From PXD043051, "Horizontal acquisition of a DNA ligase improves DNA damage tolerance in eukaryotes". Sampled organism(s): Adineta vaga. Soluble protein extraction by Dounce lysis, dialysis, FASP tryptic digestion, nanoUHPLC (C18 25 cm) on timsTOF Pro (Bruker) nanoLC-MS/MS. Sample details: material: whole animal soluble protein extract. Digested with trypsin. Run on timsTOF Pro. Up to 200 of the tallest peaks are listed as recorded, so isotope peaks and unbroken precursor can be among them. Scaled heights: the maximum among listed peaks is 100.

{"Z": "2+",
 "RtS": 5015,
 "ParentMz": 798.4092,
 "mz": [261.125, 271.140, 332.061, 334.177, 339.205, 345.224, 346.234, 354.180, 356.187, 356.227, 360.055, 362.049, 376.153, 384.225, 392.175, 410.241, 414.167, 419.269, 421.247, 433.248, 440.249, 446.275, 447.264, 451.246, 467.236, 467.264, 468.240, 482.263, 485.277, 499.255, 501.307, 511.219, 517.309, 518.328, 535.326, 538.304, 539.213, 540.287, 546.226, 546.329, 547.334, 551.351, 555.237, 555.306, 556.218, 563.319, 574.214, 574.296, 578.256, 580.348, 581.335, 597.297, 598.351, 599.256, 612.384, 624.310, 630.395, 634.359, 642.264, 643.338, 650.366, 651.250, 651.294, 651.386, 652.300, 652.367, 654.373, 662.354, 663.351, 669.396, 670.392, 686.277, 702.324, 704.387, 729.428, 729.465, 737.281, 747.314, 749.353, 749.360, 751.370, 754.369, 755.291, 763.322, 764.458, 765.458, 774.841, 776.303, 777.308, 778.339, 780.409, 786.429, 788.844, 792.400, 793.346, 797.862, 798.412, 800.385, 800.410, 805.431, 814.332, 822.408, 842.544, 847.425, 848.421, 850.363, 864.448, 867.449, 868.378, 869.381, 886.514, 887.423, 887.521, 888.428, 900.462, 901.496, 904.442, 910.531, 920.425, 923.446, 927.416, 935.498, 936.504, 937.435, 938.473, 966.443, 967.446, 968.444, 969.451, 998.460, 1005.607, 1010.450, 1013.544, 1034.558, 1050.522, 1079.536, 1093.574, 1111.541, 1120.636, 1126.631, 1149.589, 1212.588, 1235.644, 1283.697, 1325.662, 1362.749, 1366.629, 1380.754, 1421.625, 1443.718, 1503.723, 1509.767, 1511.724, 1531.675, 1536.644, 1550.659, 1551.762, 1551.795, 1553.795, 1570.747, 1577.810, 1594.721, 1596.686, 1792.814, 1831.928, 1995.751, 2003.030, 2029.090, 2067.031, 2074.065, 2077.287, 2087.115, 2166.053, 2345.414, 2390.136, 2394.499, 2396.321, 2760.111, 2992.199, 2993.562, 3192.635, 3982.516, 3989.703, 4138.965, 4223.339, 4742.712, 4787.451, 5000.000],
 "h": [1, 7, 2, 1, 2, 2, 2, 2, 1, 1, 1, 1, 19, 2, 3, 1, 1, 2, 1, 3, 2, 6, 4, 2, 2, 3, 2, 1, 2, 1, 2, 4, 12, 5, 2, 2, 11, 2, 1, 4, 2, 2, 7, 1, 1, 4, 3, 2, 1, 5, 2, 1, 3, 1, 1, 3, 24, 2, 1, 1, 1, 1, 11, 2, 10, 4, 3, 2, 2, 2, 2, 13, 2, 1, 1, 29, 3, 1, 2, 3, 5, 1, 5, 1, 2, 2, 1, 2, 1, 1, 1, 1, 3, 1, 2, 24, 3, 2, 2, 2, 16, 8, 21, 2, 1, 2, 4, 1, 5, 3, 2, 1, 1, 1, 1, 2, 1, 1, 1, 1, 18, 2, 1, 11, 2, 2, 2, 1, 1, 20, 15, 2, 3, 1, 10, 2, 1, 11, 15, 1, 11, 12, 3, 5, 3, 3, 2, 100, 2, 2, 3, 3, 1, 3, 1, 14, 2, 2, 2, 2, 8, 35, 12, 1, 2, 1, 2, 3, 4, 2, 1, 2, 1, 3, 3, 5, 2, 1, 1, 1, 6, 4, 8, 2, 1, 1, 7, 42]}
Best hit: GNVLTLALQMYGC[Carbamidomethyl]R 0.99
Modified residues: carbamidomethylation on C13 | Chemical formula: C68H114N20O20S2 | Error: +4.9 ppm | Neutral mass: 1594.804 Da
Assigned peaks: 998.46 is y8, 927.42 is y7, 814.33 is y6, 686.28 is y5, 1212.59 is y10, 1111.54 is y9, 555.24 is y4, 271.14 is b3, 580.35 is b6-H2O, 652.37 is b7-NH3, 392.18 is y3, 467.26 is b5-H2O, 798.41 is precursor++, 598.35 is b6, 1325.66 is y11, 669.40 is b7, 764.46 is b8-H2O, 485.28 is b5, 384.23 is b4, 651.39 is b7-H2O, 581.34 is b6-NH3, 765.46 is b8-H2O isotope, 356.23 is a4, 910.53 is b9